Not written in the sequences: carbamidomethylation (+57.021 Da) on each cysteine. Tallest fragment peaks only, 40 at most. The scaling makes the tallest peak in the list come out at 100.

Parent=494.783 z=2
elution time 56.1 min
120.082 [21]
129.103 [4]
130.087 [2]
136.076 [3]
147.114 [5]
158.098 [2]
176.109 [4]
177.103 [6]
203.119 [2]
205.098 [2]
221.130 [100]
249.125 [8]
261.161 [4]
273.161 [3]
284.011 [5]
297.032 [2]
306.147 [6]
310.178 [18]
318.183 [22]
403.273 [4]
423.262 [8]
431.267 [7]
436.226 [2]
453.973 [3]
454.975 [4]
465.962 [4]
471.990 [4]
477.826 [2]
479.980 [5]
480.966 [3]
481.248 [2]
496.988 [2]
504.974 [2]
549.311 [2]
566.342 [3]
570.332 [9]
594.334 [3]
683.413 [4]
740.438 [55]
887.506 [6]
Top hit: TFGLFLYK
P(correct): 99%
Lower-ranked matches: nothing close
Modified residues: none
Calculated mass: 987.5430 Da
Explained intensity: 82%
Cleavages seen: 7 of 7
Protein match: Ras and Rab interactor 1 (RIN1, Q13671)
Position in protein: 670-677
Peak assignments:
120.082 [21] "F immonium"
129.103 [4] "y1-H2O"
130.087 [2] "y1-NH3"
136.076 [3] "Y immonium"
147.114 [5] "y1"
158.098 [2] "unknown"
176.109 [4] "unknown"
177.103 [6] "internal FG-CO"
203.119 [2] "unknown"
205.098 [2] "internal FG"
221.130 [100] "a2"
249.125 [8] "b2"
261.161 [4] "internal LF"
273.161 [3] "unknown"
284.011 [5] "unknown"
297.032 [2] "unknown"
306.147 [6] "b3"
310.178 [18] "y2"
318.183 [22] "internal FGL"
403.273 [4] "unknown"
423.262 [8] "y3"
431.267 [7] "internal GLFL"
436.226 [2] "unknown"
453.973 [3] "unknown"
454.975 [4] "unknown"
465.962 [4] "unknown"
471.990 [4] "unknown"
477.826 [2] "unknown"
479.980 [5] "unknown"
480.966 [3] "unknown"
481.248 [2] "unknown"
496.988 [2] "unknown"
504.974 [2] "unknown"
549.311 [2] "unknown"
566.342 [3] "unknown"
570.332 [9] "y4"
594.334 [3] "unknown"
683.413 [4] "y5"
740.438 [55] "y6"
887.506 [6] "y7"

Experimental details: Organism of origin: Homo sapiens. Precursor fragmentation: HCD.